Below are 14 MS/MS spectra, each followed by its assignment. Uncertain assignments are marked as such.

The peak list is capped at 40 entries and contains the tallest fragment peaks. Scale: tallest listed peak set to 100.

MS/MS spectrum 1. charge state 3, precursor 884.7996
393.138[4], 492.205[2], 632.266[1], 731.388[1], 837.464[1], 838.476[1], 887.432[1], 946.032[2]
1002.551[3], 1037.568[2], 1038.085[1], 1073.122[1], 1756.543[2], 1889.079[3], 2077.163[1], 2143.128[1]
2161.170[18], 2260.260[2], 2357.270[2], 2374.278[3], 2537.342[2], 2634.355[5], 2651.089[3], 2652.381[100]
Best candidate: DYNVSANSKLVIITAGARMVSGETR, good
Chemical formula: C112H190N34O38S | Precursor mass error: +2.6 ppm | Intensity explained: 26% | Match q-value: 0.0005 | Precursor neutral mass: 2651.377 Da | Order taken from the database: A6-N7, S8-K9, L10-V11, I12-R25
Assigned peaks:
  393.14 b3
  492.21 b4
  632.27 b6-H2O
  731.39 y14++
  837.46 y16++
  1037.57 y20++
  1889.08 y18
  2143.13 y21-H2O
  2161.17 y21
  2260.26 y22
  2357.27 y23-NH3
  2374.28 y23
  2537.34 y24

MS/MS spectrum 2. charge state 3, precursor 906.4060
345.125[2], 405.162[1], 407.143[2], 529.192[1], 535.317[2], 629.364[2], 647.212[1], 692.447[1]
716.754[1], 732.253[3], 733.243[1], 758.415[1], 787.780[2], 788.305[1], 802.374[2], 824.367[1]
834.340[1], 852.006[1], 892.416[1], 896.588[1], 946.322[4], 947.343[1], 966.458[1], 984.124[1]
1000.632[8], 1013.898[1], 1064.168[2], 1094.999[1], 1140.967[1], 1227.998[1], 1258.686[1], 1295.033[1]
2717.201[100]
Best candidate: DRC(cam)PC(cam)PC(cam)PC(cam)PC(cam)PC(cam)PVIRPPPPK, good
Chemical formula: C113H181N35O31S6 | Precursor mass error: -0.9 ppm | Intensity explained: 79% | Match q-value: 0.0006 | Precursor neutral mass: 2716.196 Da | Order taken from the database: D1-P4, P8-C11, P12-C13, P14-I16, P18-K22
Assigned peaks:
  345.13 b5++
  535.32 y5
  629.36 y11++
  946.32 b7
  966.46 y16++
  1000.63 y9
  1013.90 b16++
  1095.00 y18++
  2717.20 p

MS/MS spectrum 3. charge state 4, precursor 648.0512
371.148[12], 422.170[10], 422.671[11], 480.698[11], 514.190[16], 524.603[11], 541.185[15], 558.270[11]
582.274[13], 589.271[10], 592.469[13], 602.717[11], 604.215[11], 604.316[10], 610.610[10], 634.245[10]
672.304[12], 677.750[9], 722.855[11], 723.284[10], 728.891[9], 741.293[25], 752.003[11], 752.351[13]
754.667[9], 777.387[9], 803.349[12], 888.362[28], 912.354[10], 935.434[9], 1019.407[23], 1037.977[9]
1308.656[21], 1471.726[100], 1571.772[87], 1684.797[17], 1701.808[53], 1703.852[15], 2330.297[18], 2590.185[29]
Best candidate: SLHC(cam)QDFMVYLRDETEFRDK, good
Chemical formula: C112H169N31O36S2 | Precursor mass error: -1.2 ppm | Intensity explained: 43% | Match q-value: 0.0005 | Precursor neutral mass: 2588.176 Da | Order taken from the database: S1-D6, L11-K20
Assigned peaks:
  371.15 b6++
  589.27 y9-H2O++
  723.28 b6-H2O
  741.29 b6
  777.39 y6-H2O
  888.36 b7
  1019.41 b8
  1037.98 y16-NH3++
  1308.66 y10
  1471.73 y11
  1684.80 y13-NH3
  1701.81 y13

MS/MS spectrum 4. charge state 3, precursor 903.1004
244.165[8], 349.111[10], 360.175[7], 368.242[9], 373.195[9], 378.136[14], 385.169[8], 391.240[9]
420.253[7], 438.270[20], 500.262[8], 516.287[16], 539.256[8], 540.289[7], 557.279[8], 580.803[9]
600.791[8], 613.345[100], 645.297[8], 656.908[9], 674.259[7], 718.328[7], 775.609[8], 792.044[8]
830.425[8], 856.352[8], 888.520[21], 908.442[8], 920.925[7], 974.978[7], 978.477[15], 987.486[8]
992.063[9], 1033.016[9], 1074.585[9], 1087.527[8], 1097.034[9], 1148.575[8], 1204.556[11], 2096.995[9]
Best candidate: AVEDTEAQGFAGLFAAYTDHPPPFR, tentative
Precursor neutral mass: 2706.279 Da
Assigned peaks:
  516.29 y4
  600.79 y10++
  613.35 y5
  830.43 y15++
  987.49 y18-H2O++
  1087.53 y20-H2O++
  1204.56 y22++

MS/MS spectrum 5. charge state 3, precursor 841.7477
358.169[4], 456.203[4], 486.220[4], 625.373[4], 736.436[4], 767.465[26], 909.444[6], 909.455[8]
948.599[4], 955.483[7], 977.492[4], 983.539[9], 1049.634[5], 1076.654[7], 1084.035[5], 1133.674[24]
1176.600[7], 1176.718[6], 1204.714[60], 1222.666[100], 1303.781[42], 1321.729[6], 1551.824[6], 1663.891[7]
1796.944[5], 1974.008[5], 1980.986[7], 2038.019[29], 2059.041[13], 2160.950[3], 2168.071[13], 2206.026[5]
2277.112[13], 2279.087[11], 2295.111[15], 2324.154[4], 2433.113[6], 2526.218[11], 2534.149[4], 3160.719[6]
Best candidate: DIQEGADMLM(ox)VKPGLPYLDM(ox)VR, fair; else DIQEGADM(ox)LMVKPGLPYLDM(ox)VR, speculative
Positional isomers that this scan does not fully resolve.
Precursor neutral mass: 2522.221 Da
Assigned peaks (top candidate):
  486.22 b4
  909.46 y7
  955.48 y16++
  1084.04 y19++
  1176.60 y10
  1663.89 y14
  1974.01 y18-CH4SO
  1980.99 y17
  2038.02 y18
  2277.11 y20-H2O
  2295.11 y20

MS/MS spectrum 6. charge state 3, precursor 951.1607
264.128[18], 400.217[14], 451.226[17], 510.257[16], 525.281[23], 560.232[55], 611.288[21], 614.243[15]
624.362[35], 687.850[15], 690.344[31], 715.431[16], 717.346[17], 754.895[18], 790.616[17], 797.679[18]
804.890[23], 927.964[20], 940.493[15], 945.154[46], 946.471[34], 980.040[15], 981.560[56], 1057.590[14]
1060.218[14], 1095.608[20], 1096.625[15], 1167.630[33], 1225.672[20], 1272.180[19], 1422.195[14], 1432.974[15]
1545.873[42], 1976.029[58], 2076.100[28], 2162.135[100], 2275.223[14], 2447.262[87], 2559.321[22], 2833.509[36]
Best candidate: QYLDGISVSDEVLSHLNPLFVVNHR, good
Chemical formula: C128H199N35O39 | Precursor mass error: -2.2 ppm | Intensity explained: 53% | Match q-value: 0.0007 | Precursor neutral mass: 2850.460 Da | Order taken from the database: Q1-L3, D4-G5, S7-V8, S9-V12, L13-L16, P18-F20, V22-R25
Assigned peaks:
  525.28 y4
  560.23 b5-NH3
  624.36 y5
  690.34 b6
  945.15 p-H2O+++
  981.56 y8
  1095.61 y9
  1272.18 y23-NH3++
  1545.87 y13
  1976.03 y17
  2162.14 y19
  2275.22 y20
  2447.26 y22

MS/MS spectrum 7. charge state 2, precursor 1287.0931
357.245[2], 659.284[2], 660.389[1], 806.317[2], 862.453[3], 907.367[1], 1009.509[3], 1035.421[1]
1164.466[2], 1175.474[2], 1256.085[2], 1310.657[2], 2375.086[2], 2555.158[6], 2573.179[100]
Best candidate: AQMQEAM(ox)TQEVSDVFSDTTTPIK, good
Chemical formula: C107H173N27O42S2 | Precursor mass error: +1.7 ppm | Intensity explained: 91% | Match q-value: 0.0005 | Precursor neutral mass: 2572.172 Da | Order taken from the database: A1-A6, S12-V14, S16-D17, P21-K23
Assigned peaks:
  357.25 y3
  659.28 b6
  660.39 y6
  806.32 b7
  862.45 y8
  907.37 b8
  1009.51 y9
  1035.42 b9
  1164.47 b10
  1310.66 y12
  2573.18 p

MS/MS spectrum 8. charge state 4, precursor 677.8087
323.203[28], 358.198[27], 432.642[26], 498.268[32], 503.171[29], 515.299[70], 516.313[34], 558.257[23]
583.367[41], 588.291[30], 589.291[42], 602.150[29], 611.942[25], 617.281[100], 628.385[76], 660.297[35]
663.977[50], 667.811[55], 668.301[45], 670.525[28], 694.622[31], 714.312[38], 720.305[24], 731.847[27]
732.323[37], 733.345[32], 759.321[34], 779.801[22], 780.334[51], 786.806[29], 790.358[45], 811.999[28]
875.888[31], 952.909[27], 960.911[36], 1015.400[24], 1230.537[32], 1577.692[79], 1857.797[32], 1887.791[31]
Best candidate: C(cam)KILIC(cam)DNNDQTSRC(cam)NQGC(cam)VPR, good
Chemical formula: C105H178N38O38S4 | Precursor mass error: +0.4 ppm | Intensity explained: 37% | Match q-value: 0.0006 | Precursor neutral mass: 2707.206 Da | Order taken from the database: C1-L4, D7-N9, S13-Q17, G18-R22
Assigned peaks:
  498.27 b4-NH3
  515.30 b4
  588.29 y5
  617.28 y10++
  628.39 b5
  667.81 y11++
  731.85 y12++
  780.33 y13-H2O++
  960.91 y16++
  1577.69 y13

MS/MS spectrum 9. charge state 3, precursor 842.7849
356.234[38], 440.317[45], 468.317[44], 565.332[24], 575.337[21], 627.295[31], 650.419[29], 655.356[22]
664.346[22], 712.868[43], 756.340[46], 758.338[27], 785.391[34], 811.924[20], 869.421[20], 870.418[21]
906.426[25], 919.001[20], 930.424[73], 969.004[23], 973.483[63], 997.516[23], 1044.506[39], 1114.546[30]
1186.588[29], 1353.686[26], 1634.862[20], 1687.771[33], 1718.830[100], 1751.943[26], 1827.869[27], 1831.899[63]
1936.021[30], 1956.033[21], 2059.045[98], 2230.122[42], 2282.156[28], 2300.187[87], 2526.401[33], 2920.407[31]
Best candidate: ILAGILNIGSIEFAAISSQHQTDK, good
Chemical formula: C112H184N30O36 | Precursor mass error: -6.4 ppm | Intensity explained: 40% | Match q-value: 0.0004 | Precursor neutral mass: 2525.333 Da | Order taken from the database: A3-I5, G9-A14, A15-I16, S17-K24
Assigned peaks:
  468.32 b5
  930.42 y8
  973.48 y18++
  1114.55 y10
  1718.83 y16
  1831.90 y17
  2059.05 y19
  2282.16 y22-H2O
  2300.19 y22

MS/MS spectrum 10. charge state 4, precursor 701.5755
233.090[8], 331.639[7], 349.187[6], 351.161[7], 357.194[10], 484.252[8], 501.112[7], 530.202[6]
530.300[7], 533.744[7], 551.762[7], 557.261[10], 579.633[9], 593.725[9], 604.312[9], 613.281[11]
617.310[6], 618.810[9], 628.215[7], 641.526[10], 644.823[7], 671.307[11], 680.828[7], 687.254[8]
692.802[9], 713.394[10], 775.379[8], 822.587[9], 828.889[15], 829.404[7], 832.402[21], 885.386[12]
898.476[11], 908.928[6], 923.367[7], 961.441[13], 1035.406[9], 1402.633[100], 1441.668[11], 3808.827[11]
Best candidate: HVTENRDDVFLDGTGWEGGDEWIR, good
Chemical formula: C122H175N35O42 | Precursor mass error: +3.4 ppm | Intensity explained: 18% | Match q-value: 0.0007 | Precursor neutral mass: 2802.273 Da | Order taken from the database: H1-V9, F10-D12, G13-G15, G19-R24
Assigned peaks:
  351.16 y5-NH3++
  533.74 b9++
  775.38 y6
  828.89 b15++
  832.40 y7
  961.44 y8
  1441.67 b12

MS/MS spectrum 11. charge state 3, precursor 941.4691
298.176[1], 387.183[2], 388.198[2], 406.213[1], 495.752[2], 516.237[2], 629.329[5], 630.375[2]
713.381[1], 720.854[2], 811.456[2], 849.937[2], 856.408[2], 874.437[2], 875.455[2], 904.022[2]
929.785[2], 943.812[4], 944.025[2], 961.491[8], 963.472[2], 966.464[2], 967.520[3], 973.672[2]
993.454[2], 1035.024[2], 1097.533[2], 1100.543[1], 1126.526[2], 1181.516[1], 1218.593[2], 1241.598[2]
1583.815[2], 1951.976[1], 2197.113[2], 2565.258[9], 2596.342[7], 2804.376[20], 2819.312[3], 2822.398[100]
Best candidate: EKEELELLKEDVQDYSEDLQEIK, good
Chemical formula: C122H196N28O48 | Precursor mass error: +3.5 ppm | Intensity explained: 64% | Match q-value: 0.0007 | Precursor neutral mass: 2821.385 Da | Order taken from the database: E1-K2, E6-L7, L8-Q13, E17-D18, L19-K23
Assigned peaks:
  387.18 b3
  516.24 b4
  630.38 y5
  849.94 b14++
  874.44 y7
  961.49 y8
  966.46 b16-NH3++
  1097.53 y18++
  1218.59 y20++
  1583.82 b13
  1951.98 y16
  2565.26 y21
  2822.40 p

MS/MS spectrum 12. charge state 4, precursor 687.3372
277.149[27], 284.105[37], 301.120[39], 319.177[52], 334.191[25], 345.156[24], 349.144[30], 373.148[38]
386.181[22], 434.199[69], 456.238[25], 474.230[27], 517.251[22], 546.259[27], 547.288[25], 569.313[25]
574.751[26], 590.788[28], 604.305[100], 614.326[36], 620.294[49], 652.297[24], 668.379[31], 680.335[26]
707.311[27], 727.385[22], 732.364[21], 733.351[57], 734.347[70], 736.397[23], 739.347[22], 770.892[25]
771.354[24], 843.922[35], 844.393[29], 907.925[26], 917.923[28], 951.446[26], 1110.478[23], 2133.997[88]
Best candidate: LSWNLVNSFPHHTFFWEGLDGSR, good
Chemical formula: C129H176N34O34 | Precursor mass error: +4.0 ppm | Intensity explained: 35% | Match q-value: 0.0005 | Precursor neutral mass: 2745.320 Da | Order taken from the database: L1-W3, N4-L5, V6-W16, G21-R23
Assigned peaks:
  319.18 y3
  386.18 internal HTF
  434.20 y4
  547.29 y5
  590.79 y20++++
  604.31 y6
  614.33 b5
  620.29 internal PHHTF
  733.35 y7
  907.93 y15-H2O++
  951.45 y16-H2O++

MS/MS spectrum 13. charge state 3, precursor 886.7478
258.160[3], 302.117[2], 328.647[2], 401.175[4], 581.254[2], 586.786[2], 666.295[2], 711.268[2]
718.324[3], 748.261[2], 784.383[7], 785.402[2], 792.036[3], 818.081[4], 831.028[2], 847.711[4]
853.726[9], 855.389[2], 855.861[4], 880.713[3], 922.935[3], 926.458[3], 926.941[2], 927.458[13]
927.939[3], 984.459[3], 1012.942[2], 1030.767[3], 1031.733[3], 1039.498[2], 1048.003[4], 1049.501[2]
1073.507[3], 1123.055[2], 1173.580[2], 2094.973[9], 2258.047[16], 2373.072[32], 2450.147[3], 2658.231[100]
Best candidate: VWDYNEGEVTHVGVGHSGNIMAMR, good
Chemical formula: C114H172N34O36S2 | Precursor mass error: +3.8 ppm | Intensity explained: 69% | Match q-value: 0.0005 | Precursor neutral mass: 2657.222 Da | Order taken from the database: N5-E6, G7-G13, G15-R24
Assigned peaks:
  258.16 a2
  401.18 b3
  586.79 y11++
  718.32 y6-NH3
  853.73 y23+++
  926.46 y18++
  1039.50 y20-NH3++
  1048.00 y20++
  1073.51 y10
  2094.97 y20
  2258.05 y21
  2373.07 y22
  2658.23 p

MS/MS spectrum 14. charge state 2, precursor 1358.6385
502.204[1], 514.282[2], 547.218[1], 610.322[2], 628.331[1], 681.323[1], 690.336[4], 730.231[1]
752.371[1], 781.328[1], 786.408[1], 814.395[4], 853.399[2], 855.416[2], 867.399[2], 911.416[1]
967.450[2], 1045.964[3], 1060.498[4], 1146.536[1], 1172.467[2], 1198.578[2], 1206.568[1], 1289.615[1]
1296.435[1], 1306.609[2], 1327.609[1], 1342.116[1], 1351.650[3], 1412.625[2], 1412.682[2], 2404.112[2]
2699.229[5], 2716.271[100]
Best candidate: AEILSNWNMFVGSQATNYGEDLTR, good
Chemical formula: C118H178N32O40S | Precursor mass error: +0.9 ppm | Intensity explained: 13% | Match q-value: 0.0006 | Precursor neutral mass: 2715.262 Da | Order taken from the database: A1-S5, N8-F10, V11-T16, G19-R24
Assigned peaks:
  514.28 b5
  610.32 b6-H2O
  628.33 b6
  690.34 y6
  786.41 a7
  814.40 b7
  853.40 y7
  911.42 b8-NH3
  967.45 y8
  1206.57 b10

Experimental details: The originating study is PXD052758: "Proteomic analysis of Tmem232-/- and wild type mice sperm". The sample under study is from Mus musculus. Digest: trypsin. Recorded on timsTOF Pro. Multiply charged fragments may be listed at their singly charged m/z, since the data were charge-deconvoluted.